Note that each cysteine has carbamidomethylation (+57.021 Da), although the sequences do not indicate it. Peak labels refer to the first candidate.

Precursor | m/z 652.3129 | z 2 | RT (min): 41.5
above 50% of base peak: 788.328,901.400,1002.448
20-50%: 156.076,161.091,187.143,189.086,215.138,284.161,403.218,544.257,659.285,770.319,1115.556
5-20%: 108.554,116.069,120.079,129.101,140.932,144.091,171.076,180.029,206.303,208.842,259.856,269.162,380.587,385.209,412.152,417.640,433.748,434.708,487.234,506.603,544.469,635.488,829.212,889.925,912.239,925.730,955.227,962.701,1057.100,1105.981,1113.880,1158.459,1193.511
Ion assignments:
156.076,y1
269.162,y2
487.234,y4
544.257,y5
659.285,y6
788.328,y7
901.400,y8
1002.448,y9
1115.556,y10
189.086,b2
403.218,b4
770.319,y7-18
171.076,b2-18
284.161,b3-18
385.209,b4-18
161.091,a2
187.143,internal-TI-28
215.138,internal-TI
Best hit: STITLEN[+0.9840]GSMIH (prob. 99%)
Monoisotopic mass: 1302.6126 Da
Mass error: -1.0 ppm
Source protein: Fatty acid-binding protein 9 (FABP9, Q0Z7S8)
Residues: 83-94
Order not shown by the fragments: S1-T2, S9-M10

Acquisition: Sample organism: Homo sapiens. MS/MS fragmentation: HCD.